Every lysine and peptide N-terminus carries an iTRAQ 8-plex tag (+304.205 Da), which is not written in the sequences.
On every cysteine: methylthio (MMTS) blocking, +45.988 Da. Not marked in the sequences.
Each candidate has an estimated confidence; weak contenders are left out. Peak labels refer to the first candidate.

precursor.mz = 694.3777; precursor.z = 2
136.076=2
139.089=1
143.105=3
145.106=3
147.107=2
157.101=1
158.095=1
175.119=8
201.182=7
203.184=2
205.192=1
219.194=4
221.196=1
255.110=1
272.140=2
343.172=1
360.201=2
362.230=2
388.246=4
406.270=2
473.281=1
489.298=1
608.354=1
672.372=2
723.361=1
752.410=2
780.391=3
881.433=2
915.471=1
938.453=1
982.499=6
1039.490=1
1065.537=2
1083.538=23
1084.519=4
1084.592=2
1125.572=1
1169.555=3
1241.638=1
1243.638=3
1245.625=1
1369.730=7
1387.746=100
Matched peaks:
175.119	y1
360.201	y3
473.281	y4
780.391	y7
881.433	y8
982.499	y9
608.354	b3
752.410	b5
915.471	b6
158.095	y1-17
272.140	y2-17
343.172	y3-17
489.298	b2-18
1387.746	parent
136.076	Y immonium
Proposed peptides:
#1 TTTGSYIANR, 99%
Modifications: only the fixed ones | Molecular formula: C52[13C]7H98N17[15N]O20 | Theoretical neutral mass: 1386.7410 Da | Precursor error: -0.1 ppm | Share of listed intensity explained: 61% | Backbone bonds with an ion: 7 of 9 | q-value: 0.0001 | Protein: Proteasome subunit beta type-6 (PSMB6, P28072) | Location: 54-63 | Species: Homo sapiens

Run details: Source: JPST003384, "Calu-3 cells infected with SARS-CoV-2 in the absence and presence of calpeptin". Sampled organism(s): Homo sapiens. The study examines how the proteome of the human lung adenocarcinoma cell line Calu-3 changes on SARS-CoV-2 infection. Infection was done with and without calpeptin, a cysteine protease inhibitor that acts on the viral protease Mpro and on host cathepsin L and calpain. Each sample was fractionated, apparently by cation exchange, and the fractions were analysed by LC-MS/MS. Sample conditions: strain: Calu-3; material: cells. Protease used: trypsin. Which instrument? TripleTOF 5600.